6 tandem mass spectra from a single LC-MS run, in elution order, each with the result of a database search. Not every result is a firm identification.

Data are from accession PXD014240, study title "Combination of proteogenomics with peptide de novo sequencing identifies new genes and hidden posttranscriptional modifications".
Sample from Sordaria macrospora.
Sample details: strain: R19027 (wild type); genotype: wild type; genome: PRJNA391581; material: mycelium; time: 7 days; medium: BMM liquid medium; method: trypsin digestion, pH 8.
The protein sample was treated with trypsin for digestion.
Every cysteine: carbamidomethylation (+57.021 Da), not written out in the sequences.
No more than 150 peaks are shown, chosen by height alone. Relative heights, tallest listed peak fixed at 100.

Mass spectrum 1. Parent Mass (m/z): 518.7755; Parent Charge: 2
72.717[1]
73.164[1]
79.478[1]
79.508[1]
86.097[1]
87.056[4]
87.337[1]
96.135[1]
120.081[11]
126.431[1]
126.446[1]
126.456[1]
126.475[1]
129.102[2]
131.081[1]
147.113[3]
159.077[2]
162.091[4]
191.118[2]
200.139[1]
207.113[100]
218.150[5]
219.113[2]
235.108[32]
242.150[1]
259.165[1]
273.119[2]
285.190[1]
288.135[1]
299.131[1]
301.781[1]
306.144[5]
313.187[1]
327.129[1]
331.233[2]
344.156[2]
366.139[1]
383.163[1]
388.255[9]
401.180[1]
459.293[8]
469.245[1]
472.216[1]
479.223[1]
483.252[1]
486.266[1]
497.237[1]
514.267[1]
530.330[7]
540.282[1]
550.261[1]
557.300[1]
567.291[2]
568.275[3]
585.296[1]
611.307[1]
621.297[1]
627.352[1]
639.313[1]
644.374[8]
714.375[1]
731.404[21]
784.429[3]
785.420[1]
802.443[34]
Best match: SFASNAAGLAK (0.99)
Mods: none
Bonds covered: 9 of 10
Neutral mass: 1035.536 Da
Fragment matches: 147.11 y1, 218.15 y2, 331.23 y3, 388.26 y4, 459.29 y5, 530.33 y6, 644.37 y7, 731.40 y8, 802.44 y9, 235.11 b2, 306.14 b3, 129.10 y1-H2O, 200.14 y2-H2O, 627.35 y7-NH3, 714.38 y8-NH3, 784.43 y9-H2O, 785.42 y9-NH3, 288.14 b3-H2O, 207.11 a2, 131.08 internal-AS-CO, 159.08 internal-AS, 191.12 internal-FA-CO, 219.11 internal-FA, 242.15 internal-AGL, 273.12 internal-ASN, 313.19 internal-AAGL, 344.16 internal-ASNA, 86.10 imm. L/I, 87.06 imm. N, 120.08 imm. F

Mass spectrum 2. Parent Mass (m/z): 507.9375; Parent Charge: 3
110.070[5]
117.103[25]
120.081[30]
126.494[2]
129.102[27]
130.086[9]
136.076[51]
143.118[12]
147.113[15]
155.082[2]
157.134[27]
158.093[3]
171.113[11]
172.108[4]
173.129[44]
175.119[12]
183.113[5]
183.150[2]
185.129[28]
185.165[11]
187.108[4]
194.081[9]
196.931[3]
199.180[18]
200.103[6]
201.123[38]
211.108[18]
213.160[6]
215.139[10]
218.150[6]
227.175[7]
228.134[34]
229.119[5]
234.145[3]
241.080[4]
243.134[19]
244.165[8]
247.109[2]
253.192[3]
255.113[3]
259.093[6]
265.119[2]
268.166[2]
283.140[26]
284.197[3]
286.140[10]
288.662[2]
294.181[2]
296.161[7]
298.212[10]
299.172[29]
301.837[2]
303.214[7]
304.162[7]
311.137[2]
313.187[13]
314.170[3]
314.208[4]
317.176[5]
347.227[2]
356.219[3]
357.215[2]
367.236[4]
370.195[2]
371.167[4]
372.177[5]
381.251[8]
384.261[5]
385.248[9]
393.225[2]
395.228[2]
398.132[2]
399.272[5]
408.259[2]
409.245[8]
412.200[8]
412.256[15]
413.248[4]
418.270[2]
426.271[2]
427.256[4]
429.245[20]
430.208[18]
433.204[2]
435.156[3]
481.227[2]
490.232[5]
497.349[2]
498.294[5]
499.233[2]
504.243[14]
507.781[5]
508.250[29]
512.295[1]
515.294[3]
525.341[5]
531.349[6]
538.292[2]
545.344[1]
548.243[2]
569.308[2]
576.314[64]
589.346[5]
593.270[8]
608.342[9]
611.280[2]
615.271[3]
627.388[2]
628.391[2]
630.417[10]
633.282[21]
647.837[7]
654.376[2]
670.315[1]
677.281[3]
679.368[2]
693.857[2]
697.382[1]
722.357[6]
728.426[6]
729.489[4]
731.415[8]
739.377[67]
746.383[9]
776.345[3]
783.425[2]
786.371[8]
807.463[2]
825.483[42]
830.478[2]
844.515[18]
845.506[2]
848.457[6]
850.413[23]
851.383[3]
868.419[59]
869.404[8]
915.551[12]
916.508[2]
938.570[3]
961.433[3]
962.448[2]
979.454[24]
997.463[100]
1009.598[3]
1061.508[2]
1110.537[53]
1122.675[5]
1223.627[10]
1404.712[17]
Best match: VQALIEEYFN[Ammonia-loss]GKK (0.70)
Neutral mass: 1520.791 Da
Fragment matches: 147.11 y1, 429.25 y4, 576.31 y5, 288.66 y5^2+, 739.38 y6, 370.20 y6^2+, 868.42 y7, 997.46 y8, 499.23 y8^2+, 1110.54 y9, 1223.63 y10, 647.84 y11^2+, 228.13 b2, 299.17 b3, 412.26 b4, 525.34 b5, 654.38 b6, 783.43 b7, 129.10 y1-H2O, 130.09 y1-NH3, 722.36 y6-NH3, 850.41 y7-H2O, 979.45 y8-H2O, 490.23 y8-H2O^2+, 1404.71 y12-H2O, 211.11 b2-NH3, 395.23 b4-NH3, 384.26 a4, 497.35 a5, 157.13 internal-AL-CO, 172.11 internal-QA-CO, 185.13 internal-AL, 199.18 internal-LI-CO, 200.10 internal-QA, 215.14 internal-IE-CO, 227.18 internal-LI, 241.08 internal-EE-H2O, 243.13 internal-IE, 259.09 internal-EE, 283.14 internal-N[Ammonia-loss]GK, 298.21 internal-ALI, 311.14 internal-YF, 313.19 internal-QAL, 356.22 internal-LIE, 372.18 internal-IEE, 426.27 internal-QALI, 427.26 internal-ALIE, 430.21 internal-FN[Ammonia-loss]GK, 120.08 imm. F, 136.08 imm. Y

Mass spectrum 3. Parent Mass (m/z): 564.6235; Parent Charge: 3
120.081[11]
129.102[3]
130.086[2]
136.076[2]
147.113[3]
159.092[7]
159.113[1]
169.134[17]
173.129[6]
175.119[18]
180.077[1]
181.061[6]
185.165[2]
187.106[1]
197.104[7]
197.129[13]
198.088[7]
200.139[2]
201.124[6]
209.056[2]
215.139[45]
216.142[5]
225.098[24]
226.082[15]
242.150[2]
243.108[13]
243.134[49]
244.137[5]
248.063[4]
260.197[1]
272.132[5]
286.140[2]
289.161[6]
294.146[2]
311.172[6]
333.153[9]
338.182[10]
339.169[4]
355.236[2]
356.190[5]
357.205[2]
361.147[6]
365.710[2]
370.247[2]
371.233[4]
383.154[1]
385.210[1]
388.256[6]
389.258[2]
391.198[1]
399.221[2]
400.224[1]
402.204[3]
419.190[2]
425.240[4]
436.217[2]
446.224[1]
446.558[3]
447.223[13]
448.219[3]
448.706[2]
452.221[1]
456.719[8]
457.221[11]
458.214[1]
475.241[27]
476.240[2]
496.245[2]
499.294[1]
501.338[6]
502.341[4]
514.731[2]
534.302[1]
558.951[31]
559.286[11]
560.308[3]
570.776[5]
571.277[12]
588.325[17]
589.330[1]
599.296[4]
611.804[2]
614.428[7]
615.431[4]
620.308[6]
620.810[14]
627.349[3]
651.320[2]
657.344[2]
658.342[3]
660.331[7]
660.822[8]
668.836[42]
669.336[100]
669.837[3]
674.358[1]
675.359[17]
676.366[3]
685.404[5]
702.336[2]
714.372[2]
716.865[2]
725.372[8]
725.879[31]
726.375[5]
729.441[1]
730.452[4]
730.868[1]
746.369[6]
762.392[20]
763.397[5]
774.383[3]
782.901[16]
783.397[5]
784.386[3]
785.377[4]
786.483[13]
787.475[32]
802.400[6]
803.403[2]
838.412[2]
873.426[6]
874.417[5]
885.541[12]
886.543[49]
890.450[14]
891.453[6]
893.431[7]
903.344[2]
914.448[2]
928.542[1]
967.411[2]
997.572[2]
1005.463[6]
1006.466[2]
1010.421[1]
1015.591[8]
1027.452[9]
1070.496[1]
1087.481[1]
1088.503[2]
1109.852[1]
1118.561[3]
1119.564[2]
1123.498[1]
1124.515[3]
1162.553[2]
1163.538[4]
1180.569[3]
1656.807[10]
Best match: QNLPVIDQSSLWNR with a sodium ion in place of a proton (+21.982 Da); the site is not settled (0.90)
Neutral mass: 1690.849 Da
Fragment matches: 175.12 y1, 289.16 y2, 475.24 y3, 588.33 y4, 675.36 y5, 338.18 y5^2+, 762.39 y6, 890.45 y7, 1027.45 y8, 570.78 y9^2+, 620.31 y10^2+, 668.84 y11^2+, 446.22 y11^3+, 725.37 y12^2+, 243.11 b2, 356.19 b3, 802.40 b7, 272.13 y2-NH3, 458.21 y3-NH3, 657.34 y5-H2O, 658.34 y5-NH3, 873.43 y7-NH3, 1010.42 y8-NH3, 1123.50 y9-NH3, 611.80 y10-NH3^2+, 660.33 y11-NH3^2+, 716.87 y12-NH3^2+, 225.10 b2-H2O, 226.08 b2-NH3, 339.17 b3-NH3, 436.22 b4-NH3, 534.30 b5-H2O, 784.39 b7-H2O, 785.38 b7-NH3, 1087.48 b10-NH3, 558.95 prec-NH3^3+, 447.22 internal-PVID[Cation:Na], 159.09 imm. W, 476.24 y3 isotope, 559.29 prec-NH3^3+ isotope, 589.33 y4 isotope, 676.37 y5 isotope, 763.40 y6 isotope, 803.40 b7 isotope, 891.45 y7 isotope

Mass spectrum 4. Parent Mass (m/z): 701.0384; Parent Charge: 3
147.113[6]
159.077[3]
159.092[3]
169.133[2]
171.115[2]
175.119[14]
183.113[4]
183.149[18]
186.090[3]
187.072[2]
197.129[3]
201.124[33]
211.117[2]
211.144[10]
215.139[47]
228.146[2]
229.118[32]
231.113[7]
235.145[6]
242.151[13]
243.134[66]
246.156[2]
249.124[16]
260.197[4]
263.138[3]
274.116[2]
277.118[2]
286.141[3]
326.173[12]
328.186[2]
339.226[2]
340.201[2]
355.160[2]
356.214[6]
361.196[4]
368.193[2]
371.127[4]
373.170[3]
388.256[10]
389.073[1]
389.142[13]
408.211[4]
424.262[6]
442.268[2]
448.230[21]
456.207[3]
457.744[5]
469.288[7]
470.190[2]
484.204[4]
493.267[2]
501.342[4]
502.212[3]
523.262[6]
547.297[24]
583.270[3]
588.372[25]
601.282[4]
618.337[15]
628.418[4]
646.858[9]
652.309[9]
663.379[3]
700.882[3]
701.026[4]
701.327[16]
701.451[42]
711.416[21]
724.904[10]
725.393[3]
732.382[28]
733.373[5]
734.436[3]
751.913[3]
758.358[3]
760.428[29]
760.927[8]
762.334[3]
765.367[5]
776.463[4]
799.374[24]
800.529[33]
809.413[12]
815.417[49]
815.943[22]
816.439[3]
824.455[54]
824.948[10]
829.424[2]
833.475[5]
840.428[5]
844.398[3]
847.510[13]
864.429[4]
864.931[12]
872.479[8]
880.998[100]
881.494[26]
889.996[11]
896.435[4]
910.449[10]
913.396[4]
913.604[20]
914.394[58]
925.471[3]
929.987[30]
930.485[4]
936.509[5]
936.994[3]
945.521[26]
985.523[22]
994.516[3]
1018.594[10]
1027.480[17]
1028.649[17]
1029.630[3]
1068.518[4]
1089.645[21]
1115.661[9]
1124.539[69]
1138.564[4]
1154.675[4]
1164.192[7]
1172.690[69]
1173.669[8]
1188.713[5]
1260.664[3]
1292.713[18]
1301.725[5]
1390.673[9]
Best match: LEIQARPPIAVT[Phospho]NAVSWR (0.99)
Mods: phosphorylation on T12
Bonds covered: 14 of 17
Neutral mass: 2100.093 Da
Fragment matches: 175.12 y1, 361.20 y2, 448.23 y3, 547.30 y4, 618.34 y5, 732.38 y6, 913.40 y7, 1390.67 y12, 809.41 y14^2+, 929.99 y16^2+, 994.52 y17^2+, 243.13 b2, 356.21 b3, 711.42 b6, 1018.59 b9, 1089.65 b10, 1188.71 b11, 815.42 y7-H3PO4, 408.21 y7-H3PO4^2+, 457.74 y8-H3PO4^2+, 985.52 y9-H3PO4, 493.27 y9-H3PO4^2+, 1292.71 y12-H3PO4, 646.86 y12-H3PO4^2+, 724.90 y13-H3PO4^2+, 760.43 y14-H3PO4^2+, 824.46 y15-H3PO4^2+, 864.43 y15-H2O^2+, 864.93 y15-NH3^2+, 881.00 y16-H3PO4^2+, 945.52 y17-H3PO4^2+, 733.37 b13-H2O^2+, 215.14 a2, 183.15 internal-PI-CO, 211.14 internal-PI, 228.15 internal-AR, 242.15 internal-IQ, 469.29 internal-IQAR, 159.09 imm. W, 760.93 y14-H3PO4^2+ isotope, 881.49 y16-H3PO4^2+ isotope, 930.49 y16^2+ isotope

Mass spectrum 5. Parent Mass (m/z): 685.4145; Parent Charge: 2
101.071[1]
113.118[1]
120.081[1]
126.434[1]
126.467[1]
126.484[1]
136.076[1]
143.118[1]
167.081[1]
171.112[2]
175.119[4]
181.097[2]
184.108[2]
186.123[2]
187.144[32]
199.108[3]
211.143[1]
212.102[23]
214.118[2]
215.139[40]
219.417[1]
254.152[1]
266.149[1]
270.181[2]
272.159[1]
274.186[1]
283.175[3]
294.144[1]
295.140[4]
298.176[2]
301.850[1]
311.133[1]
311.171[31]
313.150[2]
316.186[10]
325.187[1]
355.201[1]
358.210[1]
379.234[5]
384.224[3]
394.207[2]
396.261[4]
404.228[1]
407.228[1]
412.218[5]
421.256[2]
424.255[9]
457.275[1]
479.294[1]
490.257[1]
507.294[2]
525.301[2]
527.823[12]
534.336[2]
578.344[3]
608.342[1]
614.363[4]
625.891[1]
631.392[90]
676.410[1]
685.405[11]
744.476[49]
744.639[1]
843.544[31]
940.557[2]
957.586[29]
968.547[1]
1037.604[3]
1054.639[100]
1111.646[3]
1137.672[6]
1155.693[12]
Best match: TLTPNVLPLFVR (0.99)
Mods: none
Bonds covered: 10 of 11
Neutral mass: 1368.814 Da
Fragment matches: 175.12 y1, 274.19 y2, 421.26 y3, 534.34 y4, 631.39 y5, 744.48 y6, 843.54 y7, 957.59 y8, 479.29 y8^2+, 1054.64 y9, 527.82 y9^2+, 1155.69 y10, 578.34 y10^2+, 215.14 b2, 316.19 b3, 404.23 y3-NH3, 614.36 y5-NH3, 940.56 y8-NH3, 1037.60 y9-NH3, 1137.67 y10-H2O, 298.18 b3-H2O, 608.34 b6-H2O, 187.14 a2, 676.41 prec-H2O^2+, 171.11 internal-TP-CO, 181.10 internal-TP-H2O, 184.11 internal-PN-CO, 186.12 internal-NV-CO, 199.11 internal-TP, 211.14 internal-LP, 212.10 internal-PN, 214.12 internal-NV, 295.14 internal-TPN-H2O, 311.17 internal-PNV, 313.15 internal-TPN, 358.21 internal-PLF, 412.22 internal-TPNV, 424.26 internal-PNVL, 120.08 imm. F

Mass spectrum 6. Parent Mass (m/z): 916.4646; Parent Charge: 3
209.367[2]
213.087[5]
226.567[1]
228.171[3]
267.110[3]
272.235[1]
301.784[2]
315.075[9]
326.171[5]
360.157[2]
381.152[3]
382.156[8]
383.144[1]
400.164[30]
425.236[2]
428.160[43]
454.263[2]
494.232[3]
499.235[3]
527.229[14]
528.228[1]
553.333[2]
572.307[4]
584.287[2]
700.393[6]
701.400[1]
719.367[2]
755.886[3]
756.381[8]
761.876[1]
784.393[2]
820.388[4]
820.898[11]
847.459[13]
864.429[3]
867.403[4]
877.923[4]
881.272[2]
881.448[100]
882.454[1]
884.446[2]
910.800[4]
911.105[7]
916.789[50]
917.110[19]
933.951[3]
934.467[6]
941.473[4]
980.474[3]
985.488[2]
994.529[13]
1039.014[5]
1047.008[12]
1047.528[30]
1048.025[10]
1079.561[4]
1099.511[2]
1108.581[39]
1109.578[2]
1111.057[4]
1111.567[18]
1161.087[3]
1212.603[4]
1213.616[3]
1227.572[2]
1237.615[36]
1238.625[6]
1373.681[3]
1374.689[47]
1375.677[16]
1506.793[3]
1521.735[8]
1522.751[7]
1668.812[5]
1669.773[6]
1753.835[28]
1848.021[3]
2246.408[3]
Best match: CN[Ammonia-loss]GLVKPDIVFFHENLPSLFFDR (0.75)
Neutral mass: 2746.372 Da
Fragment matches: 584.29 y4, 784.39 y6, 881.45 y7, 994.53 y8, 1108.58 y9, 1237.62 y10, 1374.69 y11, 1521.74 y12, 1668.81 y13, 884.45 y14^2+, 1047.01 y17^2+, 1111.06 y18^2+, 315.08 b3, 428.16 b4, 527.23 b5, 867.40 b8, 980.47 b9, 1079.56 b10, 1373.68 b12, 755.89 b13^2+, 820.39 b14^2+, 1753.84 b15, 933.95 b16^2+, 864.43 y7-NH3, 400.16 a4, 499.24 a5, 910.80 prec-NH3^3+, 213.09 internal-PD, 228.17 internal-VK, 267.11 internal-HE, 326.17 internal-PDI, 381.15 internal-HEN, 425.24 internal-PDIV, 454.26 internal-KPDI, 494.23 internal-HENL, 572.31 internal-PDIVF, 528.23 b5 isotope, 882.45 y7 isotope, 1109.58 y9 isotope, 1238.63 y10 isotope, 1522.75 y12 isotope